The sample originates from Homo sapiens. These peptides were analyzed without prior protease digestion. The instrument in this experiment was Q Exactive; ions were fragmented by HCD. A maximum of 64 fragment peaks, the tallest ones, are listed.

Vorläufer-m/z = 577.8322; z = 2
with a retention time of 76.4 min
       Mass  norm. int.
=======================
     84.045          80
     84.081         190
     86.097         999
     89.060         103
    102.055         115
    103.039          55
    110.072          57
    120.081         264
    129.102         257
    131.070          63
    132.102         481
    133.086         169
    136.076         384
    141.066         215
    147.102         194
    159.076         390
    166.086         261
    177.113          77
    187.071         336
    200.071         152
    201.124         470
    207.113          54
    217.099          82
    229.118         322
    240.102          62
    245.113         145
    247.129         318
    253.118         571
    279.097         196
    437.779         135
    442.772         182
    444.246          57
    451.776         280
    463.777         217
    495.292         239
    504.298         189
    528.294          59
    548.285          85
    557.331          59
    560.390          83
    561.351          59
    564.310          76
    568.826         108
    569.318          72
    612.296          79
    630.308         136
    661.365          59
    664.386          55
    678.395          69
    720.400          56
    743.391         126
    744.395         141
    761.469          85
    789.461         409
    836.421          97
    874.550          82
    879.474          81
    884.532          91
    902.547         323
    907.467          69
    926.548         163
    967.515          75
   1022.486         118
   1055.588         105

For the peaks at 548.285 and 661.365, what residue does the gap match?
Delta = 113.080; match: leucine or isoleucine (L/I) (residue mass 113.084).

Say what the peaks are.
imm. E-H2O 84.05
imm. K-NH3 84.08
imm. L/I 86.10
imm. E 102.06
imm. F 120.08
imm. Y 136.08
y1 166.09
a2 201.12
b2 229.12
y2 253.12
b7-H2O++ 442.77
b7++ 451.78
y7++ 463.78
b8++ 495.29
y8++ 528.29
b4 548.29
int(YRIK) 561.35
parent-H2O++ 568.83
parent-NH3++ 569.32
b5 661.37
a6 761.47
b6 789.46
a7 874.55
b7-H2O 884.53
b7 902.55
y7 926.55
y8 1055.59

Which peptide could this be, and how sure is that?
VEYRIKISF
How sure: 99%

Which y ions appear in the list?
y1, y2, y7 and y8.

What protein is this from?
Rho GDP-dissociation inhibitor 1 (ARHGDIA, P52565), residues 108 to 116.